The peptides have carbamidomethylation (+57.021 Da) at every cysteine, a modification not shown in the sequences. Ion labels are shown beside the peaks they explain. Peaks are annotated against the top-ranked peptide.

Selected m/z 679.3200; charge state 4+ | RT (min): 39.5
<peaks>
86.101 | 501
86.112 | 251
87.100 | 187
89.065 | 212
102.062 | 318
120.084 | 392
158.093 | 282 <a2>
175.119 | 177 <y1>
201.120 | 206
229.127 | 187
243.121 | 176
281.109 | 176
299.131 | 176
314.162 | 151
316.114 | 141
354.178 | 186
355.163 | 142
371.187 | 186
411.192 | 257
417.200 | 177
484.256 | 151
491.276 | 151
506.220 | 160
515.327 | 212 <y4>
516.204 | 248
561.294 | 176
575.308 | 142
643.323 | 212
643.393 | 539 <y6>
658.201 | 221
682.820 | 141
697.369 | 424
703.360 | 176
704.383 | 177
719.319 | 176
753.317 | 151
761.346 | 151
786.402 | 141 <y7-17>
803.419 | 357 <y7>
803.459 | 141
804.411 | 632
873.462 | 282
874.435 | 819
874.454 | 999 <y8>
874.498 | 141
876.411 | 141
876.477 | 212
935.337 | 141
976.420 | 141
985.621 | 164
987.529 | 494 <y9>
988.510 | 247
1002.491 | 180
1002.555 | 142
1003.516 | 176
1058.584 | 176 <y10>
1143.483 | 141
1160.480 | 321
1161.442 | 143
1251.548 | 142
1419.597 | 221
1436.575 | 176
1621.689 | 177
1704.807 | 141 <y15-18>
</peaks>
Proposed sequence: NASILSMGMSCDFELAIACGANLLR (0.90)
Modifications: only the fixed ones
Formula: C113H188N32O37S4
Calculated mass: 2713.2696 Da
Precursor mass error: -6.9 ppm
Matched intensity: 23%
Bond coverage: 7 of 24
From protein: Pyridoxal phosphate homeostasis protein (EGM89_06895, A0AB74KKA4)

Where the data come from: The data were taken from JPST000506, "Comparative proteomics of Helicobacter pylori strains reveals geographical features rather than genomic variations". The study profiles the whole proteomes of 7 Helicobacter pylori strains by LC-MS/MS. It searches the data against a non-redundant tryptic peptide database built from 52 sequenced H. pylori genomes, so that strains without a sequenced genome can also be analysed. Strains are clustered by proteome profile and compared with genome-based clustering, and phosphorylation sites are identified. The sample: organism: Helicobacter pylori. Protease used: trypsin.